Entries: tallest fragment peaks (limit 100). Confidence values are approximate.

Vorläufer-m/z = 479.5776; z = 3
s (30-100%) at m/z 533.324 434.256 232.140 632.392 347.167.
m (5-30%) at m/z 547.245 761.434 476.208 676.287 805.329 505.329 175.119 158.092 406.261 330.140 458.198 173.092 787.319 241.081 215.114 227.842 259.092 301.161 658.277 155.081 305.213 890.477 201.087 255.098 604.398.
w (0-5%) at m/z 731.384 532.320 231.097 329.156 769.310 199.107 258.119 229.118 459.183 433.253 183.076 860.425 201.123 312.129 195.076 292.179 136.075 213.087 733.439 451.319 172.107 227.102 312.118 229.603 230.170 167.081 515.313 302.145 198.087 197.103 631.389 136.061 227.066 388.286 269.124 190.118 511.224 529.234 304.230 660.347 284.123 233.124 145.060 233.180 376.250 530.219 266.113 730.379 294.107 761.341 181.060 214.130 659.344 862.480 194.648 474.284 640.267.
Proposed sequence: (+304.21)-EVVEEAEN(+0.98)GR
Est. probability: 99%
Theoretical neutral mass: 1435.7115 Da | Explained intensity: 85% | Bonds covered: 9 of 9 | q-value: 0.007 | Precursor neutral mass: 1435.711 Da
Peak assignments: 158.092: y1-NH3 | 173.092: int EA-CO | 175.119: y1 | 183.076: int EA-H2O | 201.087: int EA | 201.123: int VE-CO | 214.130: y2-H2O | 215.114: y2-NH3 | 229.118: int VE | 229.603: y4-H2O^2+ | 231.097: int EE-CO | 232.140: y2 | 241.081: int EE-H2O | 259.092: int EE | 305.213: intact tag | 329.156: y3-H2O | 330.140: y3-NH3 | 347.167: y3 | 406.261: a1 | 434.256: b1 | 458.198: y4-H2O | 459.183: y4-NH3 | 476.208: y4 | 505.329: a2 | 515.313: b2-H2O | 529.234: y5-H2O | 530.219: y5-NH3 | 533.324: b2 | 547.245: y5 | 604.398: a3 | 632.392: b3 | 658.277: y6-H2O | 676.287: y6 | 733.439: a4 | 761.434: b4 | 787.319: y7-H2O | 805.329: y7 | 862.480: a5 | 890.477: b5

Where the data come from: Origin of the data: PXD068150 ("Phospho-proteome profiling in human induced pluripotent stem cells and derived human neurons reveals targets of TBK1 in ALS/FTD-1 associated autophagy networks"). The sample derives from Homo sapiens. Digested with trypsin. Precursors were fragmented using HCD.